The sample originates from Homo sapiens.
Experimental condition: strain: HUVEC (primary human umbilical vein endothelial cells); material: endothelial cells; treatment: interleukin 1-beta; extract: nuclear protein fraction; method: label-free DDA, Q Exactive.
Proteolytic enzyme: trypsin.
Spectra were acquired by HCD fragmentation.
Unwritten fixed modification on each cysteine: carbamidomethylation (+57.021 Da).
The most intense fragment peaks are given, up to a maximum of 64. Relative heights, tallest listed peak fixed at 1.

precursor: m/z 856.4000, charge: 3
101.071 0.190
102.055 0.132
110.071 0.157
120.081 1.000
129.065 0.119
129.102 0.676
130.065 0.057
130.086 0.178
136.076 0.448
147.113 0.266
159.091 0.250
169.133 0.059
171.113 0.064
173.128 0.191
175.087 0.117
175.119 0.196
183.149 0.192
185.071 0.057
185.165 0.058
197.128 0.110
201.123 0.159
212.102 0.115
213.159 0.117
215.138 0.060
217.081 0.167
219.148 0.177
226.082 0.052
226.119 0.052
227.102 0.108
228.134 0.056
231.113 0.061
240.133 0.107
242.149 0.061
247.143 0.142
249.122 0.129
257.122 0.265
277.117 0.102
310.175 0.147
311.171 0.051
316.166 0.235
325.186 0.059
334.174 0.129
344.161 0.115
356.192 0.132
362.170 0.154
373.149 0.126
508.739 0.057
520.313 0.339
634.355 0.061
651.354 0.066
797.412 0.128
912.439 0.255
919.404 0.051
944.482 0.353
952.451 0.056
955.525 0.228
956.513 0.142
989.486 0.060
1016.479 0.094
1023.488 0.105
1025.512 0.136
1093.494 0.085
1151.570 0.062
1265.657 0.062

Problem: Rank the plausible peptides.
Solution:
1. KFVFEWDASEDTSIDYNPLYK: 90%

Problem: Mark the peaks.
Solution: {"y1+": 147.113, "y2+": 310.175, "y4+": 520.313, "y5+": 634.355, "y6+": 797.412, "y7+": 912.439, "y8+": 1025.512, "b5+": 651.354, "b7+": 952.451, "b8+": 1023.488, "y1-H2O+": 129.102, "y1-NH3+": 130.086, "b9-NH3+": 1093.494, "internal NPL": 325.186, "internal WDA": 373.149, "immonium E": 102.055, "immonium F": 120.081, "immonium Y": 136.076, "immonium W": 159.091}